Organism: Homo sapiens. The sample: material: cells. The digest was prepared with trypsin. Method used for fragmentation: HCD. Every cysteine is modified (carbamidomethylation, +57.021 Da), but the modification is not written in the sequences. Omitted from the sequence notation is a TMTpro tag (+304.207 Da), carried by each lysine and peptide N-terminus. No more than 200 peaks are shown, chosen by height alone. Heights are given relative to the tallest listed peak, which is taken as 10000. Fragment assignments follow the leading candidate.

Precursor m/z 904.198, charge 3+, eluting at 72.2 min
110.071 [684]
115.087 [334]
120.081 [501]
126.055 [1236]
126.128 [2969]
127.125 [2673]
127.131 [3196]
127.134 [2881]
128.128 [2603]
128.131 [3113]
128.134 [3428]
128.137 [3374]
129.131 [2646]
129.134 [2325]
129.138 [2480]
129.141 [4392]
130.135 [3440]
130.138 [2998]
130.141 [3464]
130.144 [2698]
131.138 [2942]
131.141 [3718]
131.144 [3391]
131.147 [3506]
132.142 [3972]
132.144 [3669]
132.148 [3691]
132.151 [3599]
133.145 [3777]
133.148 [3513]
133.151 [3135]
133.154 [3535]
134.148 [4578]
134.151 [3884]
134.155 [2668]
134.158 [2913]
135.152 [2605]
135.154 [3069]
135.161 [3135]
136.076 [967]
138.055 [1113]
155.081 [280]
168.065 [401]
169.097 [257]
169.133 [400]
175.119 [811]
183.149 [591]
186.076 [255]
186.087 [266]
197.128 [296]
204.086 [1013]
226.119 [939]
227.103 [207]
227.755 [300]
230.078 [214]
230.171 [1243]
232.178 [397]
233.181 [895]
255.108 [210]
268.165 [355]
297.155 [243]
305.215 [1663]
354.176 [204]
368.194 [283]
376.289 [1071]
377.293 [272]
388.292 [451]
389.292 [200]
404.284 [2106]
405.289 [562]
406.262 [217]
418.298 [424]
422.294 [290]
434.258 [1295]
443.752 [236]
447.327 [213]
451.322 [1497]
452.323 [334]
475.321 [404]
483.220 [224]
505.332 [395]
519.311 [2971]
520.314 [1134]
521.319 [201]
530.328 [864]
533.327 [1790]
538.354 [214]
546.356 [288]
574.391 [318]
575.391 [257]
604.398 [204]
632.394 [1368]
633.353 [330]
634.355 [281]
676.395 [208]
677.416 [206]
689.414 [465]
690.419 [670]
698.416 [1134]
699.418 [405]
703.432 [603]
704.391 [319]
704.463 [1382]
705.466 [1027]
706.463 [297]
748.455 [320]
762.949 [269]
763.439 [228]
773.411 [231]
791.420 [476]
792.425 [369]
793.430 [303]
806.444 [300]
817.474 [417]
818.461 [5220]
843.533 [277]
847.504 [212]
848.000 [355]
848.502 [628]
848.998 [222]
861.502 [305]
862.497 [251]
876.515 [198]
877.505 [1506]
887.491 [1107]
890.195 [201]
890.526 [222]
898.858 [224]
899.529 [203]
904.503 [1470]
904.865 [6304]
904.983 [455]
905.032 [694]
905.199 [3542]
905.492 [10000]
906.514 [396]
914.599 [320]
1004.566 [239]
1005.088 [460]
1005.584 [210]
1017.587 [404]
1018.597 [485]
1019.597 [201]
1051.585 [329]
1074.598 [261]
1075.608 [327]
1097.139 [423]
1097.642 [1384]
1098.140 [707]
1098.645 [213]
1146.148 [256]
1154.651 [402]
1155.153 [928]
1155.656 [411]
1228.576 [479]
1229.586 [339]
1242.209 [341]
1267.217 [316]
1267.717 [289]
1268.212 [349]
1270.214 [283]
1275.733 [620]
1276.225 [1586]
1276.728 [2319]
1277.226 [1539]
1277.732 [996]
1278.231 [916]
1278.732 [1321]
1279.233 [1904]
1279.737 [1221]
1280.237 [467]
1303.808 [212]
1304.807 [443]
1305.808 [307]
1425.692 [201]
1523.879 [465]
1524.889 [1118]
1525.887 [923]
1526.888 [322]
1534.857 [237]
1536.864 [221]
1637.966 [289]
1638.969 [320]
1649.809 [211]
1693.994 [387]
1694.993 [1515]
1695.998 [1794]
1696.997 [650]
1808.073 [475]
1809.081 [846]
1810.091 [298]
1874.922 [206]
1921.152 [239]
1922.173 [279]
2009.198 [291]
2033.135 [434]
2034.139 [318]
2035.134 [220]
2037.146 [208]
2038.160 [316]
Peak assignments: 451.322 y1 +K; 704.463 y4 +PGV; 1303.808 y9; 1523.879 y11 +GY; 1693.994 y13 +GL; 847.504 y13^2+; 404.284 b1 +V; 519.311 b2 +N[Deamidated]; 633.353 b3 +N; 704.391 b4 +A; 791.420 b5 +S; 1017.587 b7 +LI; 1074.598 b8 +G; 843.533 y5-17; 773.411 b5-18; 887.491 b6-17; 376.289 a1; 676.395 a4; 136.076 Imm-Y; 305.215 cleaved tag; 126.128 reporter ion; 127.125 reporter ion; 127.131 reporter ion; 127.134 reporter ion; 128.128 reporter ion; 128.131 reporter ion; 128.134 reporter ion; 128.137 reporter ion; 129.131 reporter ion; 129.134 reporter ion; 129.138 reporter ion; 129.141 reporter ion; 130.135 reporter ion; 130.138 reporter ion; 130.141 reporter ion; 130.144 reporter ion; 131.138 reporter ion; 131.141 reporter ion; 131.144 reporter ion; 131.147 reporter ion; 132.142 reporter ion; 132.144 reporter ion; 132.148 reporter ion; 132.151 reporter ion; 133.145 reporter ion; 133.148 reporter ion; 133.151 reporter ion; 133.154 reporter ion; 134.148 reporter ion; 134.151 reporter ion; 134.155 reporter ion; 134.158 reporter ion; 135.152 reporter ion; 135.154 reporter ion; 135.161 reporter ion; 377.293 a1 isotope; 405.289 b1 isotope; 452.323 y1 isotope; 520.314 b2 isotope; 521.319 b2 2nd isotope; 634.355 b3 isotope; 705.466 y4 isotope; 706.463 y4 2nd isotope; 792.425 b5 isotope; 793.430 b5 2nd isotope; 848.000 y13^2+ isotope; 848.502 y13^2+ 2nd isotope; 848.998 y13^2+ 3rd isotope; 1018.597 b7 isotope; 1019.597 b7 2nd isotope; 1075.608 b8 isotope
Candidate sequences:
  VN[Deamidated]NASLIGLGYTQTLRPGVK: fairly confident, 85%
  VNN[Deamidated]ASLIGLGYTQTLRPGVK: doubtful, 5%
The peaks do not settle the modification site.
Modifications: deamidation on N2
Molecular formula: C109[13C]14H206N28[15N]4O35
Explained intensity: 59%
Bonds covered: 11 of 19
Species: Homo sapiens
Observed mass: 2709.572 Da